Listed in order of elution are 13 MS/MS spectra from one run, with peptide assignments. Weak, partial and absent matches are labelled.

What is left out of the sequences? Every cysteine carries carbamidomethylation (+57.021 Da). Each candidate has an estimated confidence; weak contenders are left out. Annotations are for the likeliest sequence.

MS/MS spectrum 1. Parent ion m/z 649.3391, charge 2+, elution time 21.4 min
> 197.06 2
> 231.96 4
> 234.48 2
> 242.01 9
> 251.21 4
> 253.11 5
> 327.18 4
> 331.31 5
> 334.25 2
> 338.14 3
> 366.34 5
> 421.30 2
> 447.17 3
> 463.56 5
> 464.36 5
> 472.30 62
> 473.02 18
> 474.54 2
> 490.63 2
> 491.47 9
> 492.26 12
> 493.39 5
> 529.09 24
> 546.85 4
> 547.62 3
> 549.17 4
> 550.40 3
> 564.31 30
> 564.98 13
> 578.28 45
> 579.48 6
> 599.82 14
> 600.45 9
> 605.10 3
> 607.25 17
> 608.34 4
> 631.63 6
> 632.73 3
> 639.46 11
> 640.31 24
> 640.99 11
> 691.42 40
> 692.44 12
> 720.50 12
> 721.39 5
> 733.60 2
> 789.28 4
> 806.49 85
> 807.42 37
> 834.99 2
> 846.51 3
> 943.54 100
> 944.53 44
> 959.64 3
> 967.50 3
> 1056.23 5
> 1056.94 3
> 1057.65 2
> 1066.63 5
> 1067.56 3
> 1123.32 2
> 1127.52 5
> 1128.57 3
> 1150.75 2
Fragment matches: {"y2": 231.96, "y3": 331.31, "y4": 491.47, "y5": 578.28, "y6": 691.42, "y7": 806.49, "y8": 943.54, "y8++": 472.30, "y9++": 529.09, "y10": 1127.52, "y10++": 564.31, "y11++": 599.82, "b3": 242.01, "b5": 492.26, "b6": 607.25, "b7": 720.50, "b9": 967.50, "b10": 1066.63, "a4": 327.18, "a5": 464.36, "precursor-H2O++": 640.31, "b5 iso1": 493.39, "b6 iso1": 608.34, "y6 iso1": 692.44, "b7 iso1": 721.39, "y8 iso1": 944.53, "b10 iso1": 1067.56, "y10 iso1": 1128.57}
Best candidate: VAAIHDISCVGR
Certainty: 99%
Matched intensity: 75%
Residues the ladder does not order: G11-R12

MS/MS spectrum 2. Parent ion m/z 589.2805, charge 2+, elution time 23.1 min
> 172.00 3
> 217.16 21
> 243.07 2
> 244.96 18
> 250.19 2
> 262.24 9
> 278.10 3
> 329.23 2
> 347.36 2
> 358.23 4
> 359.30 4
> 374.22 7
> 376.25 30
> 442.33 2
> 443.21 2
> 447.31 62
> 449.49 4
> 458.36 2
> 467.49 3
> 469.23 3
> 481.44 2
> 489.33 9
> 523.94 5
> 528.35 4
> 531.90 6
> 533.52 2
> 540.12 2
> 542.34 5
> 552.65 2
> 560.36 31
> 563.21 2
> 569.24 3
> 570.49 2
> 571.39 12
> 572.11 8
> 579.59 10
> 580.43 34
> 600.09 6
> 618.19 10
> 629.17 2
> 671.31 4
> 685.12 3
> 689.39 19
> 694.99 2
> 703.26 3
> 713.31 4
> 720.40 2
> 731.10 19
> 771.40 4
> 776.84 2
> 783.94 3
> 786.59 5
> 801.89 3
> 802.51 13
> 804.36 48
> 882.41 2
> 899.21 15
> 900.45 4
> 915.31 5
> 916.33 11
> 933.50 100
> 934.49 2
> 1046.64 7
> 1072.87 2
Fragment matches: {"y2": 262.24, "y3": 376.25, "y4": 447.31, "y5": 560.36, "y6": 689.39, "y7": 804.36, "y8": 933.50, "y9": 1046.64, "y9++": 523.94, "b2": 244.96, "b3": 374.22, "b4": 489.33, "b5": 618.19, "b6": 731.10, "b7": 802.51, "b8": 916.33, "y3-H2O": 358.23, "y5-H2O": 542.34, "y6-H2O": 671.31, "b6-H2O": 713.31, "a2": 217.16, "precursor-H2O++": 580.43, "y8 iso1": 934.49}
Best candidate: MLEDEIANSR
Certainty: 99%
Matched intensity: 76%
Residues the ladder does not order: S9-R10

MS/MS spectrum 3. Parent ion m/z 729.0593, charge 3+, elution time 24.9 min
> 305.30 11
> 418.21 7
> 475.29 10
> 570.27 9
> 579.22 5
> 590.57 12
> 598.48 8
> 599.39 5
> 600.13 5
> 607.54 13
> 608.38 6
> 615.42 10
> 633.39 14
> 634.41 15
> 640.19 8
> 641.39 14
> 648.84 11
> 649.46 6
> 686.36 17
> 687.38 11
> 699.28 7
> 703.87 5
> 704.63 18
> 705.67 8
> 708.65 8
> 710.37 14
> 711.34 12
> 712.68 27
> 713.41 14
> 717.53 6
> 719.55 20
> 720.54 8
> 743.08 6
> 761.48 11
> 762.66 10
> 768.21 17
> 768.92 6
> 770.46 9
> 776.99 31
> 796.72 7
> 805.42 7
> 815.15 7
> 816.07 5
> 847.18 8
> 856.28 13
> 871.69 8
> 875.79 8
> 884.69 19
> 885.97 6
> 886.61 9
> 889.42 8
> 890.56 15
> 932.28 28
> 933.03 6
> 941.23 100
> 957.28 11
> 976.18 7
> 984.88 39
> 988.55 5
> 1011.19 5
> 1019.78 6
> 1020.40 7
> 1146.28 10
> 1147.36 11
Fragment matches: {"y3": 305.30, "y4": 418.21, "y5": 475.29, "y7": 633.39, "y9": 761.48, "y11": 889.42, "y12": 988.55, "b12++": 648.84, "b16++": 776.99, "b17++": 805.42, "b18++": 856.28, "b19++": 884.69, "b20++": 941.23, "b21++": 984.88, "b22++": 1020.40, "y7-H2O": 615.42, "y8-H2O": 686.36, "b6-NH3": 710.37, "b11-H2O++": 590.57, "b16-H2O++": 768.21, "b18-H2O++": 847.18, "b20-H2O++": 932.28, "b22-H2O++": 1011.19, "y8 or b14-NH3++": 704.63}
Best candidate: LREQEANGISVVGAGAGTGISAK
Certainty: 99%
Matched intensity: 53%
Residues the ladder does not order: L1-V11, G13-A14, G15-A16

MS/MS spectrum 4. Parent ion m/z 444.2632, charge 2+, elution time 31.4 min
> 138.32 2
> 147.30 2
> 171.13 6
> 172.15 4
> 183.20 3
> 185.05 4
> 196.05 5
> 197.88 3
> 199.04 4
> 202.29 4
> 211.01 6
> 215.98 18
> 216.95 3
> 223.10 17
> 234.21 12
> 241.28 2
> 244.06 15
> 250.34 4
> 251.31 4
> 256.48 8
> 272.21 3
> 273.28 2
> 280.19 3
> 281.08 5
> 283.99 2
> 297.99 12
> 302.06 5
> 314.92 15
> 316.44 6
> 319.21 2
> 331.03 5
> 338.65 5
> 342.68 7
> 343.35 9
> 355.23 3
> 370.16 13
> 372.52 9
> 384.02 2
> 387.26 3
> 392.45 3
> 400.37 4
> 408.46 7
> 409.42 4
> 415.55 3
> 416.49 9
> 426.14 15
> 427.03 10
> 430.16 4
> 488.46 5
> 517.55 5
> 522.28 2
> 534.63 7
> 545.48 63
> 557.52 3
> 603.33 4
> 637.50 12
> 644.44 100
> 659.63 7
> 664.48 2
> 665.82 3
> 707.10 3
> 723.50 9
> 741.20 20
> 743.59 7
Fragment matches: {"y1": 147.30, "y4": 488.46, "y5": 545.48, "y6": 644.44, "y7": 743.59, "y7++": 372.52, "b3": 244.06, "b4": 343.35, "b5": 400.37, "b8-H2O": 723.50}
Best candidate: SGVVGDLLK
Certainty: 95%
Matched intensity: 41%
Residues the ladder does not order: S1-G2, D6-L8

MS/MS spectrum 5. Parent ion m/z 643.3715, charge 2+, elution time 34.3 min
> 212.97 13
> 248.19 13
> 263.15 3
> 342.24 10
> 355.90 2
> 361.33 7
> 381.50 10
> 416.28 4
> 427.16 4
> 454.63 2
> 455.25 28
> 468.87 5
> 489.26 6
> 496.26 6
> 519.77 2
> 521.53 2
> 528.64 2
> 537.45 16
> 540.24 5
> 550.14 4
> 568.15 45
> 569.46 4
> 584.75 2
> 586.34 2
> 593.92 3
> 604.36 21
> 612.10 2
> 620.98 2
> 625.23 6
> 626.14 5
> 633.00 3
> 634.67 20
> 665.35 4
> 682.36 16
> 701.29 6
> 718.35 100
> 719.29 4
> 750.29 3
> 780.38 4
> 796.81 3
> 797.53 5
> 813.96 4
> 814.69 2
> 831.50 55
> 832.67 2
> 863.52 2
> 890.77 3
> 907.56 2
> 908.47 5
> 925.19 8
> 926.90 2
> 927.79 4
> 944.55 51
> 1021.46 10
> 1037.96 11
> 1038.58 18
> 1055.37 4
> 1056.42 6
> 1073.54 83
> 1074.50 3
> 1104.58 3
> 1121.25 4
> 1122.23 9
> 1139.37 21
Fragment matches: {"y2": 248.19, "y3": 361.33, "y4": 489.26, "y5": 604.36, "y6": 718.35, "y7": 831.50, "y7++": 416.28, "y8": 944.55, "y9": 1073.54, "y9++": 537.45, "y10++": 593.92, "b2": 212.97, "b3": 342.24, "b4": 455.25, "b5": 568.15, "b6": 682.36, "b7": 797.53, "b9": 1038.58, "b10": 1139.37, "y5-H2O": 586.34, "y6-NH3": 701.29, "b6-NH3": 665.35, "b7-NH3": 780.38, "b8-H2O": 907.56, "b8-NH3": 908.47, "b9-NH3": 1021.46, "precursor-H2O++": 634.67, "y6 iso1": 719.29, "y7 iso1": 832.67, "y9 iso1": 1074.50}
Best candidate: VIELLNDQITK
Certainty: 99%
Matched intensity: 80%
Residues the ladder does not order: none

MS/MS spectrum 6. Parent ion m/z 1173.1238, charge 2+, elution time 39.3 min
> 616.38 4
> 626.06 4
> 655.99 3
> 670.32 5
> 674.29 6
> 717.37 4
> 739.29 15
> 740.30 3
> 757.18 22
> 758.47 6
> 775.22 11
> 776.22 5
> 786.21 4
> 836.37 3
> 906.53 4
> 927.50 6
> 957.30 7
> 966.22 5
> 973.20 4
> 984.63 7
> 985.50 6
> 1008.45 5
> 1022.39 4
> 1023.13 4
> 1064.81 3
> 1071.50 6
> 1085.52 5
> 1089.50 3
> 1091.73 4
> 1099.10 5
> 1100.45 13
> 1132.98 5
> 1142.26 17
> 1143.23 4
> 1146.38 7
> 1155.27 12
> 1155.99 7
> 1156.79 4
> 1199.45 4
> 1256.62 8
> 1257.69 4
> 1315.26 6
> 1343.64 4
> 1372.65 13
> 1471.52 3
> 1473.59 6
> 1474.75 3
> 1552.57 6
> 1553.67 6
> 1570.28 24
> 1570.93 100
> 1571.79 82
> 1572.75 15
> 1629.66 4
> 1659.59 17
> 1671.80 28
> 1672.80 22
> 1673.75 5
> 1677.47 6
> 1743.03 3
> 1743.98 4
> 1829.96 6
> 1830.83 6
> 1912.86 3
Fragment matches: {"y6": 616.38, "y7": 717.37, "y9": 927.50, "y10": 984.63, "y11": 1085.52, "y12": 1142.26, "y14": 1256.62, "y16": 1473.59, "y17": 1570.93, "y18": 1671.80, "y18++": 836.37, "y19": 1743.03, "y20": 1829.96, "b7": 674.29, "b8": 775.22, "b11": 1089.50, "b12": 1146.38, "y21-H2O": 1912.86, "b8-H2O": 757.18, "b11-H2O": 1071.50, "b15-H2O": 1343.64, "b8 iso1": 776.22, "y12 iso1": 1143.23, "y14 iso1": 1257.69, "y16 iso1": 1474.75, "y17 iso1": 1571.79, "y18 iso1": 1672.80, "y19 iso1": 1743.98}
Best candidate: VAMITSATPGCGGGTGPITTALLAK
Certainty: 99%
Matched intensity: 61%
Residues the ladder does not order: V1-T5, G10-C11, P17-I18, T20-K25

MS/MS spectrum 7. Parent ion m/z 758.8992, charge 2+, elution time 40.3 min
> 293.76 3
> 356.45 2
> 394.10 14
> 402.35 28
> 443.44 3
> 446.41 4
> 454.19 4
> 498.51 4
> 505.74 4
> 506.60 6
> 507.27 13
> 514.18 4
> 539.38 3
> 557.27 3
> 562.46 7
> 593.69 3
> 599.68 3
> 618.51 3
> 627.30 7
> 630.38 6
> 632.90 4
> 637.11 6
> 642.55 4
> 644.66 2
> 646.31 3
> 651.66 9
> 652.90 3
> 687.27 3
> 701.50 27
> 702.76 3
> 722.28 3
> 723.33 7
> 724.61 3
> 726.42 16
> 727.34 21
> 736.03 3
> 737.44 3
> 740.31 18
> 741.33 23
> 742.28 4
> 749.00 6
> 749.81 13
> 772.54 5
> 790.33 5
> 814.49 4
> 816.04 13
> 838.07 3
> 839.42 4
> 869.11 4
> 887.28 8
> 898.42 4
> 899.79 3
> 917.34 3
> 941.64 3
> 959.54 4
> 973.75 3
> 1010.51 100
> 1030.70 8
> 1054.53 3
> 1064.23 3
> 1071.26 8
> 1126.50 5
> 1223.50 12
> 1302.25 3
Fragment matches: {"y6": 630.38, "y8": 814.49, "y10": 1010.51, "b3": 394.10, "b4": 507.27, "b8": 887.28, "y4-H2O": 402.35, "y7 or y13++": 701.50, "precursor-H2O++": 749.81}
Best candidate: DDYLPVIAPIGTDK
Certainty: 90%
Matched intensity: 41%
Residues the ladder does not order: D1-Y3, P5-V6, I7-A8, P9-K14

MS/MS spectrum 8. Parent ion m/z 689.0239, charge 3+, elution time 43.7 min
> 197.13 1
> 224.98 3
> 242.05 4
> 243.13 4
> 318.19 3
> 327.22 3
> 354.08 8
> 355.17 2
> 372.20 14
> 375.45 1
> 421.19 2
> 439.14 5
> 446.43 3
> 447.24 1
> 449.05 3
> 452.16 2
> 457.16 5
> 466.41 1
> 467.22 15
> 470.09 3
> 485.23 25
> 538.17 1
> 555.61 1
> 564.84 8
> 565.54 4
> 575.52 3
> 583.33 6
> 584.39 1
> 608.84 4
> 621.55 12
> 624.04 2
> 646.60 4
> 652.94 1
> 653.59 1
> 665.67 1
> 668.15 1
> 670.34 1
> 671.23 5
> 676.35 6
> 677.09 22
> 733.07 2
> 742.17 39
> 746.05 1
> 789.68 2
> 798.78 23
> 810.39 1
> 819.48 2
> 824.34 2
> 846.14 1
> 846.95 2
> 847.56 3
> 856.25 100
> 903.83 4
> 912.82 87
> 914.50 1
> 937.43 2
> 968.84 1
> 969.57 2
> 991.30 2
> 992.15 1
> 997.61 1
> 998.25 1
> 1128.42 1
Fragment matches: {"y4": 446.43, "y10++": 564.84, "y11++": 621.55, "y13++": 742.17, "y14++": 798.78, "y15++": 856.25, "y16++": 912.82, "y16+++": 608.84, "y17+++": 646.60, "b3": 242.05, "b5": 470.09, "b6": 583.33, "b8": 824.34, "y12-H2O++": 676.35, "b5-H2O": 452.16, "a4": 327.22, "y4 iso1": 447.24, "b6 iso1": 584.39}
Best candidate: AGIIDLIQLHGDEDEATVR
Certainty: 99%
Matched intensity: 64%
Residues the ladder does not order: A1-G2, I7-Q8, H10-E15, A16-R19

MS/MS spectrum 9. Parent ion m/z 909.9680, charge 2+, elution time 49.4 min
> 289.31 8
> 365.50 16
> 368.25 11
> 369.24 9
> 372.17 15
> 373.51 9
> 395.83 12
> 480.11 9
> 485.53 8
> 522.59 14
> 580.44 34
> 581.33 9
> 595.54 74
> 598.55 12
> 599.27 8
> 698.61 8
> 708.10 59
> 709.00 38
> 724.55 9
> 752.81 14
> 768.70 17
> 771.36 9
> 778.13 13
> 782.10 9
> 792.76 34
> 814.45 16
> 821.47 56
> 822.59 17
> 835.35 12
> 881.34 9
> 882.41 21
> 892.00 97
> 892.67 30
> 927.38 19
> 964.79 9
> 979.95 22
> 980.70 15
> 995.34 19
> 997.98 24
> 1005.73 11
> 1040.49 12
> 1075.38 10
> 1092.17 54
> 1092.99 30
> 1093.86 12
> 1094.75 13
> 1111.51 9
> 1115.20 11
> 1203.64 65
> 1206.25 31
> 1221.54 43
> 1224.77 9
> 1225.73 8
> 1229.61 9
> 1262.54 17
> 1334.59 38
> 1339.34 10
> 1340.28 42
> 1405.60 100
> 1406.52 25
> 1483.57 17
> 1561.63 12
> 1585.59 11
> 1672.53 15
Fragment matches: {"y4": 480.11, "y6": 708.10, "y7": 821.47, "y10": 1092.17, "y11": 1221.54, "y12": 1334.59, "y13": 1405.60, "y14++": 752.81, "y15": 1561.63, "b8": 814.45, "b9": 927.38, "b11": 1111.51, "b12": 1224.77, "b15": 1585.59, "b16": 1672.53, "y10-NH3": 1075.38, "y7 iso1": 822.59, "y10 iso1": 1092.99, "b12 iso1": 1225.73, "y13 iso1": 1406.52}
Best candidate: EQGVALESLAIIDDMSK
Certainty: 99%
Matched intensity: 39%
Residues the ladder does not order: E1-Q2, D14-M15

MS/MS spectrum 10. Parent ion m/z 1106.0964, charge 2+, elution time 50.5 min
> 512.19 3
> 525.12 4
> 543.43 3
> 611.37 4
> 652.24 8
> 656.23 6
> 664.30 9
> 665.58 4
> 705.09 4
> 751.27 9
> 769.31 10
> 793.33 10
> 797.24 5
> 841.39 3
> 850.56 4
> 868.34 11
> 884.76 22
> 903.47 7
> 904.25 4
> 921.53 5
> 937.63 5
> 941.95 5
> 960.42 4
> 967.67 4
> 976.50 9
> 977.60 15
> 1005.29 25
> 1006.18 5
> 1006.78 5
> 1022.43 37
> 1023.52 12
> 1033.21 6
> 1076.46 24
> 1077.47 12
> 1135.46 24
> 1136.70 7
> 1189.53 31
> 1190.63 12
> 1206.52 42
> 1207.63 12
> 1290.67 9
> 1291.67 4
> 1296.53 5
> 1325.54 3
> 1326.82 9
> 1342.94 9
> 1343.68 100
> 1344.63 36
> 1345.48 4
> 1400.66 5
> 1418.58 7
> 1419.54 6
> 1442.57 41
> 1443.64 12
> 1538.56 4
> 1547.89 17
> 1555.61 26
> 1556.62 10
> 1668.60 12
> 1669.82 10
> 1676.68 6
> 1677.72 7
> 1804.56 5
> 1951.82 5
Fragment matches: {"y5": 664.30, "y6": 793.33, "y7": 921.53, "y8": 1022.43, "y9": 1135.46, "y10": 1206.52, "y11": 1343.68, "y12": 1442.57, "y13": 1555.61, "y15++": 884.76, "y16++": 941.95, "y17++": 977.60, "b7": 656.23, "b8": 769.31, "b9": 868.34, "b11": 1076.46, "b12": 1189.53, "b13": 1290.67, "b14": 1418.58, "b15": 1547.89, "b16": 1676.68, "b18": 1951.82, "b18++": 976.50, "y11-H2O": 1325.54, "b6-H2O": 525.12, "b8-H2O": 751.27, "b14-H2O": 1400.66, "b10 or y8-NH3": 1005.29, "y8 iso1": 1023.52, "b11 iso1": 1077.47, "b12 iso1": 1190.63, "y10 iso1": 1207.63, "b13 iso1": 1291.67, "y11 iso1": 1344.63, "b14 iso1": 1419.54, "y12 iso1": 1443.64, "y13 iso1": 1556.62, "b16 iso1": 1677.72}
Best candidate: AGEADVLLVHAITQEEQFIK
Certainty: 90%
Matched intensity: 82%
Residues the ladder does not order: A1-E3, V6-L7, Q17-F18, I19-K20

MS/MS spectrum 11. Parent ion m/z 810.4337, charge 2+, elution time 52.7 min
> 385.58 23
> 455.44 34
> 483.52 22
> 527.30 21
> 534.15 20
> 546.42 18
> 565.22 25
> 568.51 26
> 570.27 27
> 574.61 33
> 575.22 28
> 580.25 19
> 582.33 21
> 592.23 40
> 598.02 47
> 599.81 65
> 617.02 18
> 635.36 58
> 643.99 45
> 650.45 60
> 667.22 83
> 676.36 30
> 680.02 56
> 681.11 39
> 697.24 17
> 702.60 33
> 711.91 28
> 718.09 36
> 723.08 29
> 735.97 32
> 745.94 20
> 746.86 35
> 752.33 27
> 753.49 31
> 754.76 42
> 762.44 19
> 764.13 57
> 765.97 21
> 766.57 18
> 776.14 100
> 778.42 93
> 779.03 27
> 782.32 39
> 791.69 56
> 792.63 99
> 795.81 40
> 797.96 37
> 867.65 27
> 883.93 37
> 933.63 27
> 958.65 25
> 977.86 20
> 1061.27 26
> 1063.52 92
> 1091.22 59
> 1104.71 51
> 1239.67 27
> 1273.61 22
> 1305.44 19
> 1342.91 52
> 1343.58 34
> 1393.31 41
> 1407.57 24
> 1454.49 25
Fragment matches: no ion series assigned
Best candidate: no peptide assigned

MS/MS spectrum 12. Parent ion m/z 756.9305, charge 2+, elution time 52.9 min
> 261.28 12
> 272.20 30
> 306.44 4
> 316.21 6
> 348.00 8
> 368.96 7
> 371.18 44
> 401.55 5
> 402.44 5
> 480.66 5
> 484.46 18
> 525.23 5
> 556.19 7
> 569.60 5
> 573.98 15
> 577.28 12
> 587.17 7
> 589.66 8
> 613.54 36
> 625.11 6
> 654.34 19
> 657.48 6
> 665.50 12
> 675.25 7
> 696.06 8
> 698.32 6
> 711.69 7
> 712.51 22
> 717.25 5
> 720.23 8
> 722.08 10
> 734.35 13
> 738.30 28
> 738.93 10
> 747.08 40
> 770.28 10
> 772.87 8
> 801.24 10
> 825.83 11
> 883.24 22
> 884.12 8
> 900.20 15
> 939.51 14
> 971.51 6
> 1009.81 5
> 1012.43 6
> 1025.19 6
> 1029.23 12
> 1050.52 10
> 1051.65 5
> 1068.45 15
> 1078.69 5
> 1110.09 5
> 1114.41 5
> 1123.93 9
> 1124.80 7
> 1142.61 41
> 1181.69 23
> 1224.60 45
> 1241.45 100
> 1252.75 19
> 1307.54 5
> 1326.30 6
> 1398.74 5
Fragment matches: {"y2": 272.20, "y3": 371.18, "y4": 484.46, "y5": 613.54, "y6": 712.51, "y8": 939.51, "y9": 1068.45, "y10": 1181.69, "y11": 1252.75, "b2": 261.28, "b7": 801.24, "b10": 1142.61, "b11": 1241.45, "y9-H2O": 1050.52, "b5-H2O": 556.19, "b9-NH3": 1012.43, "b11-NH3": 1224.60}
Best candidate: M[Oxidation]LALENLVELVPR
Certainty: 99%
Matched intensity: 51%
Residues the ladder does not order: M1-L2, N6-L7, P12-R13

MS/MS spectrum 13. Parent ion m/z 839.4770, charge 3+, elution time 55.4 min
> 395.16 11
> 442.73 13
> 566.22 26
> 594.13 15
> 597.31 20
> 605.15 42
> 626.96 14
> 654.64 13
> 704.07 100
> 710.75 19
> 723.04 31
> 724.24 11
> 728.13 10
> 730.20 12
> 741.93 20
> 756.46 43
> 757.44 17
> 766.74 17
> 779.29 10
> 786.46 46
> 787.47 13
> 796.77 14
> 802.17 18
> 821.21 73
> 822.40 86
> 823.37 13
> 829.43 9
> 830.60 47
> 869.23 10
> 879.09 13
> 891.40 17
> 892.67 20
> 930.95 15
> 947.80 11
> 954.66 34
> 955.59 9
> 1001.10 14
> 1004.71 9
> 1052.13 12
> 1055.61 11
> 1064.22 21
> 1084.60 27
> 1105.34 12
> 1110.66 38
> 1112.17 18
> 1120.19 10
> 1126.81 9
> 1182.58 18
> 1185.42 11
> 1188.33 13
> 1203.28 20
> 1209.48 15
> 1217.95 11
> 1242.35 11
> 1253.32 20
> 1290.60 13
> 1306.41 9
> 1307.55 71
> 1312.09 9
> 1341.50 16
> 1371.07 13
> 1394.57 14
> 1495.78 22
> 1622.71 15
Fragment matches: {"y12": 1307.55, "y12++": 654.64, "y13++": 704.07, "y18++": 930.95, "y21++": 1064.22, "b7": 756.46, "b11": 1110.66, "b12++": 605.15, "b19++": 954.66, "b22++": 1112.17, "b7 iso1": 757.44}
Best candidate: IFEPIGVIAAVVPTTNPTSTTIFK
Certainty: 90%
Matched intensity: 30%
Residues the ladder does not order: I1-E3, P4-G6, I8-V11, P13-S19, T20-I22, F23-K24

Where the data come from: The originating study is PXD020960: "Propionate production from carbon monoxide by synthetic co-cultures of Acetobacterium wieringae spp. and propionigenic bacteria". Species in the dataset: Acetobacterium wieringae and Anaerotignum neopropionicum DSM 3847. Cell pellets lysed in SDS buffer with sonication; 60 µg protein run shortly on SDS-PAGE, lane cut into four slices, reduced, alkylated, in-gel trypsin digested, C18 cleanup; nanoLC C18 reversed phase, LTQ-Orbitrap XL positive mode, data-dependent CID MS/MS, label-free quantitation. Sample conditions: strain: Acetobacterium wieringae strain JM + Anaerotignum neopropionicum DSM 3847; material: cell pellet; treatment: carbon monoxide with 20 mM acetate; medium: basal medium with 1 mM formate, 0.1 g/L yeast extract, 20 mM acetate, CO/N2/CO2 (50:30:20) headspace; time: day 15; extract: SDS lysate, in-gel trypsin digest; fraction: gel slice 3. The digestion used trypsin. Fragment ions were generated by CID. MS2 resolution: low (0.5 m/z tolerance).